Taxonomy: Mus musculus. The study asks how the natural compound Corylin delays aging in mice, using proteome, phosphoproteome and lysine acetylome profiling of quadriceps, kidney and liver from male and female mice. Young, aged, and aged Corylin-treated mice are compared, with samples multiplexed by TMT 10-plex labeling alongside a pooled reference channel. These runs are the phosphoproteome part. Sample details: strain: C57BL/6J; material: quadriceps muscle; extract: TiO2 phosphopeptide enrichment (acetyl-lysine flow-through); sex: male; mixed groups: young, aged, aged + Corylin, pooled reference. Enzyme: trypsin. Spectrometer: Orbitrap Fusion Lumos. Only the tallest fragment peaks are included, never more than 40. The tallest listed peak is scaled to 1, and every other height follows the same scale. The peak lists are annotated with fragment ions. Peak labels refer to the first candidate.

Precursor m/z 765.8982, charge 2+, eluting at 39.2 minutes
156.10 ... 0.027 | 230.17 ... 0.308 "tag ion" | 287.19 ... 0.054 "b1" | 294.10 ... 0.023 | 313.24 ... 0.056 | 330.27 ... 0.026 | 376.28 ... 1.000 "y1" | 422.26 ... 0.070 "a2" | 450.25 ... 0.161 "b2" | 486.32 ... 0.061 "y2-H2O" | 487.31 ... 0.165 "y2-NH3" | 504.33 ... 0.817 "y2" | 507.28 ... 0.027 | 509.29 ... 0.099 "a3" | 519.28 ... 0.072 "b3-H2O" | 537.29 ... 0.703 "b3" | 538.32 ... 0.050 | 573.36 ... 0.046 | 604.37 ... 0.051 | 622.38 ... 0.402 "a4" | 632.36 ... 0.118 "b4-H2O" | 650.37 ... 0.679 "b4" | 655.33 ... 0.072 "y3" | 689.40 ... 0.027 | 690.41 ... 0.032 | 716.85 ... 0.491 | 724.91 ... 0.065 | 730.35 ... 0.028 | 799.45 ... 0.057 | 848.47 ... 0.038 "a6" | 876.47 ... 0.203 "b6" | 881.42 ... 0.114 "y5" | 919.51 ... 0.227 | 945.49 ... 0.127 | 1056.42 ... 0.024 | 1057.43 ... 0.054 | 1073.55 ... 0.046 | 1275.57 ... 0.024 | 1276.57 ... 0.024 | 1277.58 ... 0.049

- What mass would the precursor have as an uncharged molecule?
  The value is 1529.782 Da, the product of (m/z − 1.00728) and 2.

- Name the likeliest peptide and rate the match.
  #1 (+229.16)-GYSIPEC(+47.98)QK(+229.16) [good]

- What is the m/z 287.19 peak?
  m/z 287.19 is assigned as b1, that is, the first residue (G), charge 1+.

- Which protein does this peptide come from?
  Citrate synthase, mitochondrial (Cs, Q9CZU6), residues 95 to 103 (not unique: other genes encoding it, 1).

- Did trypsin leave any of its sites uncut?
  Missed cleavages: none.